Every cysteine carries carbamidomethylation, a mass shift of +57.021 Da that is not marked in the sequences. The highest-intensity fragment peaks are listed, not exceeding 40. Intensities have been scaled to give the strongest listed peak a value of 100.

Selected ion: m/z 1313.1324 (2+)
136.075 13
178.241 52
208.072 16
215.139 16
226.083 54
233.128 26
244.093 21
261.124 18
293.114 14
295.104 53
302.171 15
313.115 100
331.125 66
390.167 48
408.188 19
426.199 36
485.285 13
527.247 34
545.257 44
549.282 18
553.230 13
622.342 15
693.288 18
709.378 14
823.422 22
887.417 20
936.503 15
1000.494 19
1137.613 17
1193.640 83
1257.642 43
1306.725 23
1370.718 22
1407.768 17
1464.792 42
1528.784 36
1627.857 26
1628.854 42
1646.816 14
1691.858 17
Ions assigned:
549.282 y4
887.417 y7
1000.494 y8
1257.642 y11
1370.718 y12
1528.784 y14
1691.858 y15
244.093 b2
331.125 b3
545.257 b5
485.285 y4-CH4SO
622.342 y5-CH4SO
709.378 y6-CH4SO
823.422 y7-CH4SO
936.503 y8-CH4SO
1193.640 y11-CH4SO
1306.725 y12-CH4SO
1407.768 y13-CH4SO
1464.792 y14-CH4SO
1627.857 y15-CH4SO
226.083 b2-H2O
313.115 b3-H2O
426.199 b4-H2O
527.247 b5-H2O
215.139 LT internal
233.128 PY-CO internal
261.124 PY internal
293.114 YE internal
302.171 SLT internal
390.167 PYE internal
553.230 PYEY internal
136.075 Imm-Y
1628.854 y15-CH4SO 13C
Proposed sequence: (+42.01)-NSSLTPYEYGTIGSLLNSHLM(+15.99)NR
ID confidence: 0.40
Other candidates: other, 0.60

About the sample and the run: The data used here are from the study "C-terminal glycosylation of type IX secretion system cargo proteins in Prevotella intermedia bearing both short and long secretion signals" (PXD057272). Species sampled: Prevotella intermedia ATCC 25611 = DSM 20706. The study characterises C-terminal glycosylation and signal cleavage of type IX secretion system cargo proteins in Prevotella intermedia, which carry short or long C-terminal signal domains. Membrane and outer membrane vesicle fractions were partially deglycosylated, separated by SDS-PAGE into gel segments and analysed by LC-MS/MS; culture fluid proteins below 10 kDa were analysed to locate cleavage sites. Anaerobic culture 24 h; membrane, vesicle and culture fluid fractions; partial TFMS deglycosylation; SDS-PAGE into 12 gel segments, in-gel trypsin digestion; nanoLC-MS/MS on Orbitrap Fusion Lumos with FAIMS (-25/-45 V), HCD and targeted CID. Recorded for this sample: strain: ATCC 25611; medium: brain-heart infusion and tryptic soy broth with hemin, vitamin K and cysteine; time: 24 h growth. Digestion of the proteins employed trypsin. Measurements were performed with Orbitrap Fusion Lumos as the instrument.